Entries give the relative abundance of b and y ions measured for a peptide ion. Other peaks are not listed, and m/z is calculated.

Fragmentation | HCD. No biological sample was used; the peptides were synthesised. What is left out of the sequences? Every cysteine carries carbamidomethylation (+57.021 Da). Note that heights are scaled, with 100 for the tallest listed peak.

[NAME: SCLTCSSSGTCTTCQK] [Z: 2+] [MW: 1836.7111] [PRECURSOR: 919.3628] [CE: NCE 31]
147.113[6] (y1),
248.070[100] (b2),
275.171[9] (y2),
361.154[44] (b3),
435.202[24] (y3),
462.202[36] (b4),
536.250[26] (y4),
622.232[8] (b5),
637.297[20] (y5),
688.766[10] (y12²⁺),
709.264[6] (b6),
739.289[9] (y13²⁺),
795.831[8] (y14²⁺),
797.328[28] (y6),
898.376[19] (y7),
955.397[55] (y8),
1042.429[57] (y9),
1129.461[61] (y10),
1216.493[78] (y11),
1376.524[67] (y12),
1477.572[55] (y13),
1590.656[11] (y14)

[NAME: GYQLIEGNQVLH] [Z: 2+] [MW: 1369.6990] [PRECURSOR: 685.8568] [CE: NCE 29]
156.077[75] (y1),
221.092[31] (b2),
269.161[24] (y2),
349.151[100] (b3),
368.229[8] (y3),
462.235[44] (b4),
496.288[5] (y4),
575.319[8] (b5),
610.331[5] (y5),
667.352[46] (y6),
796.395[68] (y7),
909.479[56] (y8),
1022.563[34] (y9),
1215.637[8] (b11)

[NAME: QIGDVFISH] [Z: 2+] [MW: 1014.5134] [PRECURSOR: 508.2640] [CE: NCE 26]
156.077[100] (y1),
242.150[11] (b2),
243.109[31] (y2),
356.193[16] (y3),
503.261[43] (y4),
602.330[24] (y5),
717.357[4] (y6),
774.378[43] (y7),
860.451[6] (b8),
887.462[4] (y8)

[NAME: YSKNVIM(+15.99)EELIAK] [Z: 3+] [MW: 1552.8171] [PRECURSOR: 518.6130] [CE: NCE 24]
147.113[7] (y1),
218.150[12] (y2),
251.103[10] (b2),
296.658[6] (b5²⁺),
331.234[6] (y3),
351.705[1] (y6²⁺),
353.200[11] (b6²⁺),
379.198[2] (b3),
425.223[24] (y7²⁺),
426.718[10] (b7²⁺),
444.318[11] (y4),
481.765[13] (y8²⁺),
491.239[3] (b8²⁺),
493.241[4] (b4),
555.760[6] (b9²⁺),
573.361[13] (y5),
592.309[64] (b5),
612.302[4] (b10²⁺),
652.368[36] (y11²⁺),
695.884[100] (y12²⁺),
702.403[40] (y6),
705.393[13] (b6),
849.439[75] (y7),
852.428[1] (b7),
962.523[4] (y8),
1110.514[1] (b9),
1175.634[3] (y10),
1223.598[2] (b10)

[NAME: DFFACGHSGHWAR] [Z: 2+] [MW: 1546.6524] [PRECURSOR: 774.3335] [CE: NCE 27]
175.119[22] (y1),
246.156[21] (y2),
263.103[50] (b2),
410.171[44] (b3),
425.707[7] (y7²⁺),
432.235[27] (y3),
454.218[9] (y8²⁺),
481.208[22] (b4),
534.233[42] (y9²⁺),
569.294[13] (y4),
569.752[67] (y10²⁺),
626.316[34] (y5),
641.239[5] (b5),
643.286[100] (y11²⁺),
698.260[5] (b6),
713.348[67] (y6),
716.820[73] (y12²⁺),
835.319[16] (b7),
850.407[38] (y7),
907.428[76] (y8),
922.351[12] (b8),
979.373[8] (b9),
1067.459[85] (y9),
1116.432[14] (b10),
1138.496[65] (y10),
1285.564[21] (y11),
1302.511[7] (b11),
1373.548[15] (b12)

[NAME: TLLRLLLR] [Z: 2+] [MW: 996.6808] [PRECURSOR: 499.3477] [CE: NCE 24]
175.119[100] (y1),
215.139[37] (b2),
288.203[12] (y2),
355.750[6] (b6²⁺),
392.282[7] (y6²⁺),
401.287[8] (y3),
448.824[5] (y7²⁺),
484.324[10] (b4),
514.371[15] (y4),
710.492[21] (b6),
823.576[92] (b7)

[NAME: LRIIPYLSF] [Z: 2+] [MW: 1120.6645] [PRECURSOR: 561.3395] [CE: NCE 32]
166.086[60] (y1),
253.118[69] (y2),
270.192[4] (b2),
297.210[13] (b5²⁺),
366.202[3] (y3),
378.742[3] (b6²⁺),
383.277[5] (b3),
478.800[4] (b8²⁺),
496.361[42] (b4),
593.413[3] (b5),
626.318[5] (y5),
756.477[100] (b6),
869.561[78] (b7),
956.593[22] (b8)

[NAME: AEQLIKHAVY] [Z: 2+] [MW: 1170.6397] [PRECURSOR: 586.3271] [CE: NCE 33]
182.081[53] (y1),
201.087[89] (b2),
281.150[34] (y2),
329.146[100] (b3),
410.737[54] (b7²⁺),
442.230[43] (b4),
446.256[96] (b8²⁺),
489.246[48] (y4),
495.790[24] (b9²⁺),
550.809[9] (y9²⁺),
555.314[14] (b5),
617.341[43] (y5),
730.425[40] (y6),
820.468[13] (b7),
843.509[34] (y7),
891.505[61] (b8),
971.567[20] (y8),
990.573[7] (b9)

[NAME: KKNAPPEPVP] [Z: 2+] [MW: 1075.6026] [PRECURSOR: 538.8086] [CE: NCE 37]
116.071[100] (y1),
215.139[3] (y2),
257.197[3] (b2),
270.169[7] (b5²⁺),
312.192[4] (y3),
318.695[12] (b6²⁺),
371.240[1] (b3),
383.216[14] (b7²⁺),
431.743[67] (b8²⁺),
442.277[12] (b4),
481.277[10] (b9²⁺),
538.287[4] (y5),
539.330[10] (b5),
635.340[8] (y6),
636.383[7] (b6),
765.425[41] (b7),
862.478[2] (b8),
961.547[25] (b9)